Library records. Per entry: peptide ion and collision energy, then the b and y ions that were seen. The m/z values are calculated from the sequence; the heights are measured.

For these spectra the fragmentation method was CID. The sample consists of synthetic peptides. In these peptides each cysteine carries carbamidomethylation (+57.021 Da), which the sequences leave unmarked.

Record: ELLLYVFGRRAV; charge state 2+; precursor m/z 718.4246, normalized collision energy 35
243.134 3 b(2)+
356.218 2 b(3)+
540.819 3 y(9)++
546.316 11 b(9)++
597.361 2 y(10)++
624.367 6 b(10)++
632.365 1 b(5)+
653.903 10 y(11)++
659.885 100 b(11)++
1091.625 6 b(9)+
1193.715 1 y(10)+

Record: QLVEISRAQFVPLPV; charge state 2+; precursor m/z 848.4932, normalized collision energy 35
425.276 32 y(4)+
524.344 15 y(5)+
586.825 3 b(10)++
636.359 9 b(11)++
670.377 2 b(6)+
671.413 5 y(6)+
684.885 9 b(12)++
727.922 2 y(13)++
741.427 11 b(13)++
789.954 8 b(14)++
799.471 6 y(7)+
826.478 10 b(7)+
870.508 1 y(8)+
897.515 4 b(8)+
1025.574 9 b(9)+
1026.609 5 y(9)+
1113.641 3 y(10)+
1172.642 24 b(10)+
1271.711 100 b(11)+
1355.768 1 y(12)+
1481.848 20 b(13)+

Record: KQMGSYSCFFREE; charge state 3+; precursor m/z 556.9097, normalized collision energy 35
257.161 1 b(2)+
277.103 7 y(2)+
290.640 5 y(4)++
348.163 2 b(6)++
364.174 32 y(5)++
388.201 7 b(3)+
391.679 16 b(7)++
433.204 44 y(3)+
444.189 35 y(6)++
445.223 4 b(4)+
471.694 22 b(8)++
487.705 24 y(7)++
532.255 11 b(5)+
545.228 49 b(9)++
569.237 7 y(8)++
580.273 100 y(4)+
612.753 1 y(9)++
618.762 19 b(10)++
641.264 12 y(10)++
695.318 22 b(6)+
696.813 41 b(11)++
706.784 12 y(11)++
727.341 77 y(5)+
761.334 85 b(12)++
770.813 5 y(12)++
782.350 16 b(7)+
887.372 14 y(6)+
942.381 13 b(8)+
974.404 3 y(7)+
1089.449 2 b(9)+

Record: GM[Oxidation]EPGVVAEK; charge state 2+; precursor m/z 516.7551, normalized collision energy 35
205.064 26 b(2)+
276.155 3 y(2)+
334.107 44 b(3)+
347.193 18 y(3)+
414.727 2 y(8)++
431.159 1 b(4)+
446.261 18 y(4)+
488.181 5 b(5)+
587.249 13 b(6)+
602.351 3 y(6)+
686.318 15 b(7)+
699.404 100 y(7)+
757.355 5 b(8)+
828.446 53 y(8)+
886.398 5 b(9)+

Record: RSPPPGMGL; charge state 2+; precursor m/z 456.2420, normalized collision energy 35
132.102 4 y(1)+
189.123 48 y(2)+
244.140 17 b(2)+
268.153 2 b(5)++
296.664 2 b(6)++
320.164 12 y(3)+
341.193 9 b(3)+
362.184 39 b(7)++
377.185 10 y(4)+
390.695 78 b(8)++
438.246 100 b(4)+
474.238 10 y(5)+
571.291 7 y(6)+
592.320 22 b(6)+
668.344 20 y(7)+
723.361 93 b(7)+
780.382 30 b(8)+

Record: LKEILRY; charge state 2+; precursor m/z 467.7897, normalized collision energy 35
182.081 3 y(1)+
242.186 20 b(2)+
338.182 5 y(2)+
371.229 44 b(3)+
377.253 14 b(6)++
411.248 27 y(6)++
451.266 15 y(3)+
484.313 3 b(4)+
564.350 22 y(4)+
597.397 2 b(5)+
693.393 100 y(5)+
753.498 3 b(6)+
821.488 1 y(6)+

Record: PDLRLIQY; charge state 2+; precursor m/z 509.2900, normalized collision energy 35
182.081 8 y(1)+
213.087 4 b(2)+
310.140 10 y(2)+
354.724 6 b(6)++
418.753 100 b(7)++
423.224 2 y(3)+
482.272 6 b(4)+
595.356 7 b(5)+
692.409 3 y(5)+
708.440 39 b(6)+
805.493 6 y(6)+
836.499 23 b(7)+
920.520 3 y(7)+